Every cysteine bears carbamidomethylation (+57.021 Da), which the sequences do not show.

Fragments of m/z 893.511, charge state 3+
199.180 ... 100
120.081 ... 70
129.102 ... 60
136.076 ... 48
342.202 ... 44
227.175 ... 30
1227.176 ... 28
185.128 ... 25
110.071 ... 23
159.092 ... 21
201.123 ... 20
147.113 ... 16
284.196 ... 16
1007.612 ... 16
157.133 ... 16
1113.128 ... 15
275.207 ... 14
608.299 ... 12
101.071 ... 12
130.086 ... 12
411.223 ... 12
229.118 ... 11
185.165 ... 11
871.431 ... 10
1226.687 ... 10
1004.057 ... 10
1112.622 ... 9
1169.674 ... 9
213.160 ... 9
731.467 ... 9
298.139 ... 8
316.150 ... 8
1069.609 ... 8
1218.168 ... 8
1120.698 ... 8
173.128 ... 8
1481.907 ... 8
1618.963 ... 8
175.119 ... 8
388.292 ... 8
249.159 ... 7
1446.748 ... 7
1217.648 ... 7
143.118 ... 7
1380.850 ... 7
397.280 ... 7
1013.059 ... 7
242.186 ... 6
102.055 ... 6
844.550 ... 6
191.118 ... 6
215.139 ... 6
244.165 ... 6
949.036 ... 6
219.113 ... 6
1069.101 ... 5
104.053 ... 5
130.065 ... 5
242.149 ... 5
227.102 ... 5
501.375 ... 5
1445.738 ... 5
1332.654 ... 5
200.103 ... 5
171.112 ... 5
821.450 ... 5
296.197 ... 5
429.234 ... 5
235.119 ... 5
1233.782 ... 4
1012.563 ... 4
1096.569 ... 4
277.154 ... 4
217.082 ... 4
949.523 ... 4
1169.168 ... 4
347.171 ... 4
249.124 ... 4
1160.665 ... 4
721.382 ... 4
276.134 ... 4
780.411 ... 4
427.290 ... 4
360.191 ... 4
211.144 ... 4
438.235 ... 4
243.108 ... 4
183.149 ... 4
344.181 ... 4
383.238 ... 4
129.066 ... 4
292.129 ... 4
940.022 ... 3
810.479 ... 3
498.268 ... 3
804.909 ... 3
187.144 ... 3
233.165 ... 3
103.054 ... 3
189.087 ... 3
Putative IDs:
1. LIDLSIQNYHTFLIYITELLKK - high
Molecular formula: C128H204N28O34
Monoisotopic mass: 2677.5095 Da
Protein: Apolipoprotein B-100 (APOB, P04114)
Residues: 4520-4541
Order taken from the database: Q7-Y9, T17-E18
Peak labels: 101.07 is immonium Q | 102.06 is immonium E | 110.07 is immonium H | 120.08 is immonium F | 129.10 is y1-H2O | 130.09 is y1-NH3 | 136.08 is immonium Y | 147.11 is y1 | 173.13 is int LS-CO | 187.14 is int IT-CO | 199.18 is a2 | 201.12 is int LS | 215.14 is int IT | 227.18 is b2 | 229.12 is int ID | 242.15 is int IQ | 242.19 is int LK | 243.11 is int QN | 249.12 is int TF | 249.16 is int IY-CO | 275.21 is y2 | 277.15 is int IY | 298.14 is int DLS-H2O | 316.15 is int DLS | 342.20 is b3 | 344.18 is int ITE | 388.29 is y3 | 429.23 is int IDLS | 501.38 is y4 | 731.47 is y6 | 844.55 is y7 | 940.02 is y15-NH3++ | 1004.06 is y16-NH3++ | 1007.61 is y8 | 1012.56 is y16++ | 1013.06 is y16++ 13C | 1069.10 is y17++ | 1069.61 is y17++ 13C | 1112.62 is y18++ | 1113.13 is y18++ 13C | 1120.70 is y9 | 1169.17 is y19++ | 1169.67 is y19++ 13C | 1218.17 is y20-NH3++ | 1226.69 is y20++ | 1233.78 is y10 | 1380.85 is y11 | 1445.74 is b12 | 1446.75 is b12 13C | 1481.91 is y12 | 1618.96 is y13

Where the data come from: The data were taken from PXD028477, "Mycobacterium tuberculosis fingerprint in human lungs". The study covers Homo sapiens and Mycobacterium tuberculosis H37Rv. Sample conditions: material: exhaled breath condensate; extract: total protein, trypsin digest. Digest: trypsin. Spectrometer: Q Exactive HF-X.